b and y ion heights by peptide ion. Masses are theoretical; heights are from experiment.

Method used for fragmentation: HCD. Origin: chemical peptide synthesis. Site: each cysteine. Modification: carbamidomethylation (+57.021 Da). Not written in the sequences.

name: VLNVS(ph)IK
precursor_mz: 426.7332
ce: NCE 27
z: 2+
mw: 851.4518
mz_values: [147.113, 213.160, 260.197, 327.203, 377.199, 640.307, 753.391]
intensity_values: [270, 629, 220, 110, 40, 999, 589]
annotation: ["y1", "b2", "y2", "b3", "y6++", "y5", "y6"]

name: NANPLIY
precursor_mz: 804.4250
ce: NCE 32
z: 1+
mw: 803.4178
mz_values: [186.087, 295.165, 300.130, 397.183, 505.302, 510.267, 623.351]
intensity_values: [999, 509, 869, 719, 549, 490, 200]
annotation: ["b2", "y2", "b3", "b4", "y4", "b5", "b6"]

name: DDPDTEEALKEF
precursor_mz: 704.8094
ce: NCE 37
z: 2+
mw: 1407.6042
mz_values: [166.086, 231.061, 295.129, 328.114, 423.224, 536.308, 544.189, 589.782, 607.345, 673.231, 736.388, 802.274, 865.430, 873.311, 966.478, 1081.505, 1178.558, 1243.532]
intensity_values: [674, 290, 105, 209, 999, 244, 70, 197, 163, 46, 128, 58, 93, 93, 139, 139, 58, 23]
annotation: ["y1", "b2", "y2", "b3", "y3", "y4", "b5", "y10++", "y5", "b6", "y6", "b7", "y7", "b8", "y8", "y9", "y10", "b11"]

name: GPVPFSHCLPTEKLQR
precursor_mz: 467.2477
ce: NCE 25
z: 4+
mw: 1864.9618
mz_values: [155.081, 254.150, 416.262, 436.253, 456.907, 505.929, 538.280, 571.303, 572.811, 641.340, 684.856, 758.390, 806.917, 871.500]
intensity_values: [196, 62, 21, 41, 10, 31, 999, 155, 21, 21, 72, 51, 21, 31]
annotation: ["b2", "b3", "y3", "y7++", "y11+++", "y12+++", "y13+++", "y14+++", "y9++", "y10++", "y11++", "y12++", "y13++", "y7"]

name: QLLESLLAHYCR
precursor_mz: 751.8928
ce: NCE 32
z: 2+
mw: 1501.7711
mz_values: [175.119, 242.150, 335.150, 355.234, 410.200, 466.742, 484.277, 498.213, 510.258, 571.309, 574.779, 631.322, 635.272, 684.393, 687.864, 706.309, 797.477, 819.393, 932.477, 1005.573, 1019.509, 1148.552, 1168.636, 1261.636, 1374.720]
intensity_values: [180, 669, 190, 380, 40, 40, 70, 400, 120, 60, 80, 170, 719, 60, 60, 999, 30, 839, 320, 10, 719, 679, 10, 659, 40]
annotation: ["y1", "b2", "y2", "b3", "y6++", "y7++", "b4", "y3", "y8++", "b5", "y9++", "y10++", "y4", "b6", "y11++", "y5", "b7", "y6", "y7", "b9", "y8", "y9", "b10", "y10", "y11"]

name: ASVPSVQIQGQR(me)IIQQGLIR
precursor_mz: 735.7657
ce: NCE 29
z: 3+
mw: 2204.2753
mz_values: [159.076, 258.145, 648.399, 712.428, 714.426, 768.970, 827.510, 833.000, 882.534, 926.050, 974.576, 1024.110, 1067.626]
intensity_values: [40, 10, 70, 130, 20, 120, 10, 220, 120, 170, 999, 20, 10]
annotation: ["b2", "b3", "y11++", "y12++", "y6", "y13++", "y7", "y14++", "y15++", "y16++", "y17++", "y18++", "y19++"]

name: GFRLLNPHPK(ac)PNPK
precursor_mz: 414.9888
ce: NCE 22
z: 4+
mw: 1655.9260
mz_values: [181.103, 205.097, 228.134, 237.645, 244.166, 294.187, 319.515, 351.208, 357.530, 361.198, 361.713, 399.735, 401.565, 430.243, 455.261, 468.264, 471.930, 474.282, 478.769, 484.953, 516.791, 533.975, 535.791, 587.366, 592.333, 601.843, 625.367, 701.409, 722.420, 859.478]
intensity_values: [30, 20, 30, 20, 70, 90, 70, 50, 10, 130, 519, 30, 10, 569, 130, 80, 30, 230, 999, 599, 20, 180, 629, 140, 120, 70, 10, 80, 330, 20]
annotation: ["b3++", "b2", "y4++", "b4++", "y2", "b5++", "y8+++", "b6++", "y9+++", "b3", "y6++", "b7++", "b10+++", "y7++", "y4", "b8++", "b12+++", "b4", "y8++", "y12+++", "b9++", "y13+++", "y9++", "b5", "y10++", "b10++", "y5", "b6", "y6", "y7"]

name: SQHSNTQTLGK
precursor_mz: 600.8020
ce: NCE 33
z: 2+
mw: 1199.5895
mz_values: [147.113, 204.134, 216.098, 317.218, 353.157, 418.266, 440.189, 493.257, 546.325, 554.232, 647.372, 655.279, 761.415, 783.338, 848.447, 884.386, 985.506]
intensity_values: [400, 999, 290, 260, 330, 240, 130, 949, 90, 60, 120, 110, 270, 80, 949, 170, 500]
annotation: ["y1", "y2", "b2", "y3", "b3", "y4", "b4", "y9++", "y5", "b5", "y6", "b6", "y7", "b7", "y8", "b8", "y9"]

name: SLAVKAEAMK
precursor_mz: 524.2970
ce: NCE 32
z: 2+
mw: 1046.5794
mz_values: [147.113, 201.123, 272.160, 278.153, 339.186, 349.190, 371.229, 388.720, 424.239, 451.244, 478.233, 480.781, 549.270, 677.365, 699.404, 770.441, 776.433, 847.471, 901.481]
intensity_values: [729, 869, 679, 120, 120, 190, 110, 180, 649, 30, 90, 220, 440, 709, 110, 150, 460, 999, 120]
annotation: ["y1", "b2", "b3", "y2", "y6++", "y3", "b4", "y7++", "y8++", "b9++", "y4", "y9++", "y5", "y6", "b7", "b8", "y7", "y8", "b9"]

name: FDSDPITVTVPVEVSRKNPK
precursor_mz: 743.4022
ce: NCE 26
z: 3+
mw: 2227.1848
mz_values: [147.113, 244.166, 263.103, 350.135, 465.162, 562.214, 577.338, 626.872, 675.298, 677.396, 726.930, 777.454, 833.996, 882.523, 940.036, 983.552, 1041.066, 1041.547, 1153.669, 1353.785]
intensity_values: [60, 60, 350, 50, 230, 40, 140, 100, 70, 220, 240, 619, 130, 999, 150, 360, 170, 150, 220, 50]
annotation: ["y1", "y2", "b2", "b3", "b4", "b5", "y10++", "y11++", "b6", "y12++", "y13++", "y14++", "y15++", "y16++", "y17++", "y18++", "y19++", "b19++", "y10", "y12"]

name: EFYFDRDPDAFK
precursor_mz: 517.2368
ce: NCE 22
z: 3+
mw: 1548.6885
mz_values: [147.113, 277.118, 289.153, 294.181, 365.218, 424.717, 480.245, 482.230, 555.764, 577.298, 637.296, 692.325, 710.830]
intensity_values: [20, 30, 60, 10, 40, 80, 20, 539, 999, 140, 619, 10, 30]
annotation: ["y1", "b2", "y5++", "y2", "y3", "y7++", "y4", "y8++", "y9++", "y5", "y10++", "y6", "y11++"]

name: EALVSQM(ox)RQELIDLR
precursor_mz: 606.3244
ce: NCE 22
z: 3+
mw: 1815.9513
mz_values: [201.087, 288.203, 314.171, 403.230, 413.239, 516.314, 521.804, 594.788, 595.322, 629.398, 651.330, 659.351, 702.867, 752.401, 758.441, 765.385, 808.943, 886.499]
intensity_values: [80, 110, 80, 10, 30, 50, 30, 10, 80, 60, 20, 120, 999, 300, 30, 20, 150, 30]
annotation: ["b2", "y2", "b3", "y3", "b4", "y4", "y8++", "b10++", "y9++", "y5", "b11++", "y10++", "y11++", "y12++", "y6", "b13++", "y13++", "y7"]

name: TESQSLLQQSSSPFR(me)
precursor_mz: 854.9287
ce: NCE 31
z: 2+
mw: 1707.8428
mz_values: [189.135, 231.098, 318.130, 336.203, 433.256, 446.188, 520.288, 533.220, 607.320, 646.304, 694.352, 696.367, 739.884, 759.388, 804.405, 822.410, 887.447, 950.469, 1015.505, 1063.553, 1176.637, 1263.669, 1391.728, 1478.760]
intensity_values: [80, 300, 80, 10, 300, 60, 170, 90, 230, 80, 549, 30, 20, 50, 40, 679, 30, 999, 20, 989, 330, 460, 40, 90]
annotation: ["y1", "b2", "b3", "y2", "y3", "b4", "y4", "b5", "y5", "b6", "y6", "y12++", "y13++", "b7", "y14++", "y7", "b8", "y8", "b9", "y9", "y10", "y11", "y12", "y13"]

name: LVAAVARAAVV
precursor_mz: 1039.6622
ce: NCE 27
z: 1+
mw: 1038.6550
mz_values: [355.234, 454.302, 525.340, 586.367, 681.441, 752.478, 823.515, 922.583]
intensity_values: [290, 190, 150, 100, 529, 180, 160, 999]
annotation: ["b4", "b5", "b6", "y6", "b7", "b8", "b9", "b10"]